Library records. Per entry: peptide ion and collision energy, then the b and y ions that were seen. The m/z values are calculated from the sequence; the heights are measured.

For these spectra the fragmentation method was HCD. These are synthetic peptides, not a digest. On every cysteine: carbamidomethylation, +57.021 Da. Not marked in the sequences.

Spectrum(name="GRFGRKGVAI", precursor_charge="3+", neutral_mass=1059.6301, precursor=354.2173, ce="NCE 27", mz=np.array([132.102, 203.139, 214.130, 287.664, 351.712, 361.198, 380.222, 418.220, 424.261, 429.756, 465.275, 574.321, 759.437, 858.506]), intensity=np.array([34, 9, 2, 1, 2, 1, 13, 1, 1, 37, 100, 1, 1, 1]), ion=["y1", "y2", "b2", "b5²⁺", "b6²⁺", "b3", "b7²⁺", "b4", "y8²⁺", "b8²⁺", "b9²⁺", "b5", "b7", "b8"])

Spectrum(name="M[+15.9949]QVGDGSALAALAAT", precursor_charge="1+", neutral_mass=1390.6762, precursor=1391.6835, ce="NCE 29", mz=np.array([276.101, 375.170, 432.191, 547.218, 604.240, 691.272, 762.309, 875.393, 946.430, 1017.467, 1130.551, 1201.588, 1272.625]), intensity=np.array([44, 42, 13, 29, 20, 26, 42, 59, 70, 100, 70, 47, 24]), ion=["b2", "b3", "b4", "b5", "b6", "b7", "b8", "b9", "b10", "b11", "b12", "b13", "b14"])

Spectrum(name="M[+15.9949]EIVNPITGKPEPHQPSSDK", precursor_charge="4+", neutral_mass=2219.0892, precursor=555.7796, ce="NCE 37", mz=np.array([147.113, 277.085, 349.172, 390.169, 399.691, 417.211, 436.204, 448.217, 489.238, 533.257, 561.265, 603.281, 625.312, 661.315, 704.347, 809.415, 895.427, 1121.522]), intensity=np.array([80, 62, 23, 60, 14, 15, 15, 51, 19, 100, 32, 47, 16, 16, 50, 33, 55, 75]), ion=["y1", "b2", "y3", "b3", "y7²⁺", "y11³⁺", "y4", "y8²⁺", "b4", "y5", "y10²⁺", "b5", "y11²⁺", "y6", "y13²⁺", "y15²⁺", "y8", "y10"])

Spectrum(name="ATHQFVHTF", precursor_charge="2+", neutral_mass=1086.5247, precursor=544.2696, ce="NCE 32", mz=np.array([166.086, 173.092, 267.134, 310.151, 404.193, 411.206, 438.210, 458.227, 461.730, 585.278, 650.330, 684.346, 778.388]), intensity=np.array([58, 15, 100, 50, 42, 51, 31, 88, 48, 50, 22, 83, 30]), ion=["y1", "b2", "y2", "b3", "y3", "b7²⁺", "b4", "y7²⁺", "b8²⁺", "b5", "y5", "b6", "y6"])

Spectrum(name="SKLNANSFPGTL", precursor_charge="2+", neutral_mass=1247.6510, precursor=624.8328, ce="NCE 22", mz=np.array([132.102, 216.134, 233.150, 290.171, 329.218, 387.224, 431.725, 443.261, 480.251, 508.762, 514.298, 534.292, 559.285, 621.324, 628.341, 715.373, 735.367, 806.404, 862.442, 920.447, 959.495, 1016.516, 1033.531, 1117.564]), intensity=np.array([6, 5, 9, 1, 2, 100, 1, 3, 3, 2, 7, 7, 23, 3, 5, 6, 4, 2, 87, 1, 1, 11, 3, 7]), ion=["y1", "b2", "y2", "y3", "b3", "y4", "b8²⁺", "b4", "b9²⁺", "b10²⁺", "b5", "y5", "b11²⁺", "y6", "b6", "b7", "y7", "y8", "b8", "y9", "b9", "b10", "y10", "b11"])

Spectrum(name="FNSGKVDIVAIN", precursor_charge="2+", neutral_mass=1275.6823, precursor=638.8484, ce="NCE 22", mz=np.array([133.061, 246.145, 262.119, 317.182, 349.151, 406.172, 416.250, 431.227, 480.761, 516.280, 529.334, 534.267, 565.314, 572.822, 633.336, 644.361, 743.430, 748.362, 861.446, 871.525, 928.546, 960.515, 1015.578, 1031.552, 1129.621, 1144.636]), intensity=np.array([37, 44, 9, 16, 2, 1, 6, 1, 23, 100, 1, 3, 1, 29, 2, 1, 1, 2, 9, 1, 1, 22, 5, 74, 1, 15]), ion=["y1", "y2", "b2", "y3", "b3", "b4", "y4", "b8²⁺", "b9²⁺", "b10²⁺", "y5", "b5", "y11²⁺", "b11²⁺", "b6", "y6", "y7", "b7", "b8", "y8", "y9", "b9", "y10", "b10", "y11", "b11"])

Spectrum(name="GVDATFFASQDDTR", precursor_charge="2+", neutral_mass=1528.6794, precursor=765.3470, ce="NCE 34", mz=np.array([157.097, 175.119, 272.124, 276.167, 343.161, 391.194, 444.209, 470.212, 506.221, 591.277, 634.279, 721.311, 738.346, 792.348, 939.417, 1086.485, 1187.533, 1258.570, 1355.575, 1373.597]), intensity=np.array([27, 14, 63, 100, 10, 21, 8, 1, 9, 2, 12, 50, 1, 74, 95, 61, 33, 8, 2, 9]), ion=["b2", "y1", "b3", "y2", "b4", "y3", "b5", "y8²⁺", "y4", "b6", "y5", "y6", "b7", "y7", "y8", "y9", "y10", "y11", "b13", "y12"])